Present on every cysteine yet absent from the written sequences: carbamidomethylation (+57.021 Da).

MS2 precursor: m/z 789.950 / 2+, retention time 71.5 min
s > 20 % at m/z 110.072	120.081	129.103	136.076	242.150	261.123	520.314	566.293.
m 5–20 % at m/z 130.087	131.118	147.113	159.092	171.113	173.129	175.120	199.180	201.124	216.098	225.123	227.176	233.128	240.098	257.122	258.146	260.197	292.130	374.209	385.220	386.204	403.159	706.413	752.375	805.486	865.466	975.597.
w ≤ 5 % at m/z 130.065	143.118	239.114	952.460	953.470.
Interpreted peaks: y1 +K (147.113), y2 +L (260.197), y4 +PY (520.314), y6 +SV (706.413), y7 +V (805.486), y9 +GL (975.597), b2 +IQ (242.150), y1-H2O (129.103), y1-NH3 (130.087), b2-NH3 (225.123), int(GL-CO) (143.118), int(GL) (171.113), int(QS) (216.098), int(PY-CO) (233.128), int(PY) (261.123), int(SFG) (292.130), int(PYL) (374.209), imm F (120.081), imm Y (136.076)
Best candidate: IQQSFGLVSVPYLK [secure]
Mods: none; Formula: C75H119N17O20; Monoisotopic mass: 1577.8817 Da; Share of listed intensity explained: 65%; Cleavages seen: 7 of 13; Precursor neutral mass: 1577.885 Da; Residues the ladder does not order: I1-Q2, Q3-F5, G6-L7, S9-V10, P11-Y12

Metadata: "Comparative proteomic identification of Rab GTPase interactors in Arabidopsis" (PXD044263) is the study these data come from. The sample originates from Arabidopsis thaliana. Experimental condition: strain: Col-0; material: roots; treatment: naphthyl acetic acid; dose: 5 µM; time: 3 days after treatment (17 days growth); medium: 0.3x Murashige and Skoog, 1% sucrose, liquid; extract: anti-GFP co-immunoprecipitation of crosslinked microsomes. Enzymatic digestion was performed using trypsin. Mass spectrometer used: Q Exactive.